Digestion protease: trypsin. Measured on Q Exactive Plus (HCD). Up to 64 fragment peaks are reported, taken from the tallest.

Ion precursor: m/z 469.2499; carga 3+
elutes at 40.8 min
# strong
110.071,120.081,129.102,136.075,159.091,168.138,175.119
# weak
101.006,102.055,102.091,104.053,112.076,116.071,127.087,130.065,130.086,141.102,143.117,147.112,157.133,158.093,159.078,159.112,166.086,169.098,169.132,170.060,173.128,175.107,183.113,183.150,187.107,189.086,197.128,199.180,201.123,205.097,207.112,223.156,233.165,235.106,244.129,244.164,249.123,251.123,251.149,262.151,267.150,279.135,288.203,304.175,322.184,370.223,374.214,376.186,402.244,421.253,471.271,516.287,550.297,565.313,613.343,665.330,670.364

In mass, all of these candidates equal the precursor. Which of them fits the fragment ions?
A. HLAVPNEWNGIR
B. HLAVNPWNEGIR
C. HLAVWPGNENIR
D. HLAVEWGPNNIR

The answer is D, HLAVEWGPNNIR.

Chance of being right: 0.99
Fragment matches:
- y1, 175.119
- y2, 288.203
- y3, 402.244
- y4, 516.287
- y5, 613.343
- y6, 670.364
- b2, 251.149
- b3, 322.184
- b4, 421.253
- b5, 550.297
- y1-NH3, 158.093
- b3-H2O, 304.175
- a2, 223.156
- E immonium, 102.055
- H immonium, 110.071
- W immonium, 159.091